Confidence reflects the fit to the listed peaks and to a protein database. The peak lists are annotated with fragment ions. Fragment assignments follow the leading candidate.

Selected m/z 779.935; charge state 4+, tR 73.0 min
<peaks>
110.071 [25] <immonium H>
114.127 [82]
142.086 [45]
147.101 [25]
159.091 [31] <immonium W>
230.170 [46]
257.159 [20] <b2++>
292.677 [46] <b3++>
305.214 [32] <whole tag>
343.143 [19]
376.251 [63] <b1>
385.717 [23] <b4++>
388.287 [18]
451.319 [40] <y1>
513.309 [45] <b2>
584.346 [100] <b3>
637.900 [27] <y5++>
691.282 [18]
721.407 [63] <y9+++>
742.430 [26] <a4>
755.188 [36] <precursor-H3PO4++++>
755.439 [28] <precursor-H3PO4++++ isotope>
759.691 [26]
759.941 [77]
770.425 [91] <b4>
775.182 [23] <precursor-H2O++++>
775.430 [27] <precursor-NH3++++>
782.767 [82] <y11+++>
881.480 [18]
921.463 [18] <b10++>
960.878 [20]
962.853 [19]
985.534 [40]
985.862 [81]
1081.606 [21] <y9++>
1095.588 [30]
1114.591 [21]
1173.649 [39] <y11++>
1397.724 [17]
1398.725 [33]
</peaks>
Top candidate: [TMTpro]-AHAWPSPY[Phospho]K[TMTpro]DYEVK[TMTpro]K[TMTpro] picked at isotope +1
Reliability: leaning
Alternatives: [TMTpro]-AHAWPSPYK[TMTpro]DY[Phospho]EVK[TMTpro]K[TMTpro] picked at isotope +1 - doubtful
Too few site-determining ions to place the modification firmly.
Protein match: Retinoic acid-induced protein 3 (GPRC5A, Q8NFJ5) | Protein positions: 340-354 | Measured neutral mass: 3115.711 Da (M+1 peak)

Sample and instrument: The sample analysed here came from Homo sapiens. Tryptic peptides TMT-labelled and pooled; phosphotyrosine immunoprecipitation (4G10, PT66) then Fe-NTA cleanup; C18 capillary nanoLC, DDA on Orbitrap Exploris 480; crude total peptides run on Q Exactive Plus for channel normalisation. Sample conditions: strain: Panc 04.03; material: pancreatic cancer cells. The peptides come from proteins digested with trypsin. Instrument: Orbitrap Exploris 480 (fragmentation by HCD).